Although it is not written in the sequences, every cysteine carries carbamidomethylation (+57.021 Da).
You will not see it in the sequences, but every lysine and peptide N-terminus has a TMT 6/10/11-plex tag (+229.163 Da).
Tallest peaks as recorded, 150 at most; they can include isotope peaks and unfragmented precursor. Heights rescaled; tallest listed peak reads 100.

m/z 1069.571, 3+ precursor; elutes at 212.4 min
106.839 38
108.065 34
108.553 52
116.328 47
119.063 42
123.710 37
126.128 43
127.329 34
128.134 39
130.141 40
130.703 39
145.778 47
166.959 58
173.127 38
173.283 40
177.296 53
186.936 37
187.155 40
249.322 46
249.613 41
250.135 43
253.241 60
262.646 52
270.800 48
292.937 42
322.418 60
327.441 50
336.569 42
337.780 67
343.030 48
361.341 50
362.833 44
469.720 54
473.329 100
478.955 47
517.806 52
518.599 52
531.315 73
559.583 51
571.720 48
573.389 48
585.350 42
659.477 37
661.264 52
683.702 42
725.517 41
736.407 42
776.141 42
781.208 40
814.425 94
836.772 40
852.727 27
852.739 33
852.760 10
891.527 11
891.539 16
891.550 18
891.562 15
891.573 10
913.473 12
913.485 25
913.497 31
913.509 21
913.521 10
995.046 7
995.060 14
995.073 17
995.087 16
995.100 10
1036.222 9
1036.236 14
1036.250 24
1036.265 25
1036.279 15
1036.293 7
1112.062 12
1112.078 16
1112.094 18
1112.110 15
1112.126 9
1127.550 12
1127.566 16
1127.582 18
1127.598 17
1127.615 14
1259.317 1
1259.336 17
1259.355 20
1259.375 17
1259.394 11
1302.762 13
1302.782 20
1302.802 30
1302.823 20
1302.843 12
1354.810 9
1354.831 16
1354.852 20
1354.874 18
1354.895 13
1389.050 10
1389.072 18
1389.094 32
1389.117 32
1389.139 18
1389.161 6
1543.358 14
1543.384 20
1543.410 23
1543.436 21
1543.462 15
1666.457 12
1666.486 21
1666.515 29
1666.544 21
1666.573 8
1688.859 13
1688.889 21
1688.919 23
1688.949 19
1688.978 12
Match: MVAPADVQMTAFVSSSDVLHSFALPK (prob. 0.60); alternatively something unlisted (prob. 0.40)
Peak identities: 473.329 y2 | 814.425 b6 | 531.315 b3 | 126.128 reporter | 130.141 reporter | 128.134 reporter | 913.497 b7 | 891.550 y6

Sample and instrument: Material from Mytilus galloprovincialis was analysed. Digest: trypsin. These spectra were measured on LTQ Orbitrap Elite.